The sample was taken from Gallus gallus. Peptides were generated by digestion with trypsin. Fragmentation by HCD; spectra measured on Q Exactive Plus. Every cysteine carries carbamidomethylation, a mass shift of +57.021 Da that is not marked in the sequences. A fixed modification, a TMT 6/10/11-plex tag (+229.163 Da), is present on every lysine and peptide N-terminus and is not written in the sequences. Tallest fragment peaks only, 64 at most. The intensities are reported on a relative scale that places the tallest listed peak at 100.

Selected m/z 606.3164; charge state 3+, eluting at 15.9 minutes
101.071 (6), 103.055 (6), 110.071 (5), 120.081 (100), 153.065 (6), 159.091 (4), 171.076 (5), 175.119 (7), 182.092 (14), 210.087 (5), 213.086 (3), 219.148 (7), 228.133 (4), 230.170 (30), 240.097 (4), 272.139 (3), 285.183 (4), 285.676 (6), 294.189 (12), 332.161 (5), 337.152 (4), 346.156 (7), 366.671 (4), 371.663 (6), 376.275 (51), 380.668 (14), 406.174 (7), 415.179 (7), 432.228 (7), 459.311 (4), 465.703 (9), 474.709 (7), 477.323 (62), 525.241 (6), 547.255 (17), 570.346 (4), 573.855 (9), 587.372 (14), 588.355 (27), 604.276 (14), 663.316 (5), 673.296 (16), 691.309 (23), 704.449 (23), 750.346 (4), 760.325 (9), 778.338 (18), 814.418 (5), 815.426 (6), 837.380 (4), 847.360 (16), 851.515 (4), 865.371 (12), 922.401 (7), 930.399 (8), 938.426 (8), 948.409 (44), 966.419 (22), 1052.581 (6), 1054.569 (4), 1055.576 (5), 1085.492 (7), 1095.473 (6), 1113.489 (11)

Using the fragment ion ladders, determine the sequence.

The precursor at m/z 606.3164, charge 3+, has a neutral mass of 1815.927 Da.

y series, C-terminal end first, starting from the mass of water plus a proton (19.018):
y1 376.275: +357.257 = K(+229.16)
y2 477.323: +101.048 = T
y4 704.449: +227.126 = maybe A + R, or L/I + N, or Q + V; order not shown
y5 851.515: +147.066 = F
Last y -> MH+ (whole peptide): 965.42 = unidentified residues

b series, N-terminal end first, starting from the mass of a proton (1.007):
b2 432.228: +431.221 = maybe A + M, or D + S, after taking off the terminal +229.16; order not shown
b3 547.255: +115.027 = tentatively D
b4 604.276: +57.021 = G
b5 691.309: +87.033 = S
b6 778.338: +87.029 = S
b7 865.371: +87.033 = S
b8 966.419: +101.048 = T
b9 1113.489: +147.070 = F

Partial sequence: (431.221 Da)(115.027 Da)GSSSTF(227.126 Da)TK.

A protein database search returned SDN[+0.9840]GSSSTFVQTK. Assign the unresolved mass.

The gap of 431.221 is [+229.1629]-SD, calculated 431.222.
The gap of 115.027 is N[+0.9840], calculated 115.027.
The gap of 227.126 is VQ, calculated 227.127.
The whole peptide comes to 1815.926 Da, against 1815.927 measured.

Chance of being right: 0.99
What each peak is: Q immonium at 101.07, F immonium at 120.08, internal VQ at 228.13, intact tag at 230.17, y3-H2O(2+) at 294.19, y1 at 376.28, b2 at 432.23, y2-H2O at 459.31, y2 at 477.32, b3 at 547.26, y3-H2O at 587.37, y3-NH3 at 588.36, b4 at 604.28, a5 at 663.32, b5-H2O at 673.30, b5 at 691.31, y4 at 704.45, a6 at 750.35, b6-H2O at 760.33, b6 at 778.34, a7 at 837.38, b7-H2O at 847.36, y5 at 851.52, b7 at 865.37, a8 at 938.43, b8-H2O at 948.41, b8 at 966.42, a9 at 1085.49, b9-H2O at 1095.47, b9 at 1113.49